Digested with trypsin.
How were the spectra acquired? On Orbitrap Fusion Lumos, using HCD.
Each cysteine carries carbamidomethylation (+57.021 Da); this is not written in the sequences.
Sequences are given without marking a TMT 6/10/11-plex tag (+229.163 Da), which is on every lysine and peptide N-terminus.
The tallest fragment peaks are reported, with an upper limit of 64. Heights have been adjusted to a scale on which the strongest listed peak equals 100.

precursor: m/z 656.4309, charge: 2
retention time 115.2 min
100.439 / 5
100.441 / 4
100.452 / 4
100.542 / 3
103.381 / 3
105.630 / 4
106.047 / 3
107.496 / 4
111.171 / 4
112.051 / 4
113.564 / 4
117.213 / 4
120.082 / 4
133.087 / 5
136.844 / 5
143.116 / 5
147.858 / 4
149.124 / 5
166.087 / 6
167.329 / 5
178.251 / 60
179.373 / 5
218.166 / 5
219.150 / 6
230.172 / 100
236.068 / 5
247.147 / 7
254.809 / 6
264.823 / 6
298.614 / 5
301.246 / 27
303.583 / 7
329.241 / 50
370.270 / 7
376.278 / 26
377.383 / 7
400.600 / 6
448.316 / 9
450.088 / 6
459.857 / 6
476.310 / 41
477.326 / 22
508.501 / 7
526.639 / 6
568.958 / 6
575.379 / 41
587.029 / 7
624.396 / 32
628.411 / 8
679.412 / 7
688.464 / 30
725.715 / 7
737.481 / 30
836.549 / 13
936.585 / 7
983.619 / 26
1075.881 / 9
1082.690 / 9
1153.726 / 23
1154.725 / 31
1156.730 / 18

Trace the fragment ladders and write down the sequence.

Precursor m/z = 656.4309, charge = 2+, neutral mass = 1310.847 Da.

The y series goes from the C-terminus, and its starting value is water plus a proton (19.018):
y1 376.278: +357.260 = K(+229.16)
y2 477.326: +101.048 = T
y3 624.396: +147.070 = F
y4 737.481: +113.085 = L/I
y5 836.549: +99.068 = V
y6 983.619: +147.070 = F
Between the last y ion and the whole peptide (MH+): 328.24 = V with the terminal +229.16

b ions read from the N-terminal end; the starting point is a proton (1.007):
b1 329.241: +328.234 = V with the terminal +229.16
b2 476.310: +147.069 = F
b3 575.379: +99.069 = V
b4 688.464: +113.085 = L/I
b6 936.585: +248.121 = a gap consistent with F + T
Remainder from the last b ion to MH+ minus water: 357.26 = K(+229.16)

The peptide in the match is VFVLFTK, at 1310.837 Da by calculation. Telling L from I takes more than these masses.

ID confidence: 99%
Ions assigned: 120.082 is imm(F), 219.150 is internal FV-CO, 230.172 is tag ion, 247.147 is internal FV, 301.246 is a1, 329.241 is b1, 376.278 is y1, 448.316 is a2, 476.310 is b2, 477.326 is y2, 575.379 is b3, 624.396 is y3, 688.464 is b4, 737.481 is y4, 836.549 is y5, 936.585 is b6, 983.619 is y6